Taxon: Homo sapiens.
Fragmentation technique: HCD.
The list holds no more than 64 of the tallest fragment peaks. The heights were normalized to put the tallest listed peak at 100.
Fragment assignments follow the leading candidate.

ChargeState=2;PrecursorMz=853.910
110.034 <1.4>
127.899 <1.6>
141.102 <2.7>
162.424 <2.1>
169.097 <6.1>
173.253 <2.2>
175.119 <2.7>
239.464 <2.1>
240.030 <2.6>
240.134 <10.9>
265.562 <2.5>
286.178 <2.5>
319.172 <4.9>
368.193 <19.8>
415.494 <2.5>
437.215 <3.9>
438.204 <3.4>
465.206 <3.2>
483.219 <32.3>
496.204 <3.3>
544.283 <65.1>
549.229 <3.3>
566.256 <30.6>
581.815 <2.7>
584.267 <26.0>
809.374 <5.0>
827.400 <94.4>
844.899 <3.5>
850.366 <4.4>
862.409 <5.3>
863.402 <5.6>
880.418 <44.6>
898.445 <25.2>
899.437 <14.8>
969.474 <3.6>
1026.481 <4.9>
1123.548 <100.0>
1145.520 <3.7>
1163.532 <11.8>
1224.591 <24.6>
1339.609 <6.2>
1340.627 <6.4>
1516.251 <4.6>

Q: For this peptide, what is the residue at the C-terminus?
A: Arginine, written R.

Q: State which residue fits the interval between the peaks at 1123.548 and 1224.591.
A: Observed difference: 101.043. Matching residue: threonine (T). Residue mass: 101.048.

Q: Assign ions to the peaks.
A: a2 141.102, b2 169.097, y1 175.119, b3 240.134, y3 319.172, b4 368.193, b5-H2O 465.206, b5 483.219, y6 544.283, b6-H2O 566.256, b6 584.267, b9 809.374, y9 827.400, parent-H2O 2+ 844.899, b10-H2O 862.409, b10 880.418, y10 898.445, y11 969.474, y13 1123.548, b13-H2O 1145.520, b13 1163.532, y14 1224.591

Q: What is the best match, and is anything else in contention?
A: PAAQDTPGAAPGQ(deam)PGAGSR
Posterior probability: 0.99

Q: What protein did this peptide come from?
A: Regulator of G-protein signaling 20 (RGS20, O76081), residues 185 to 203.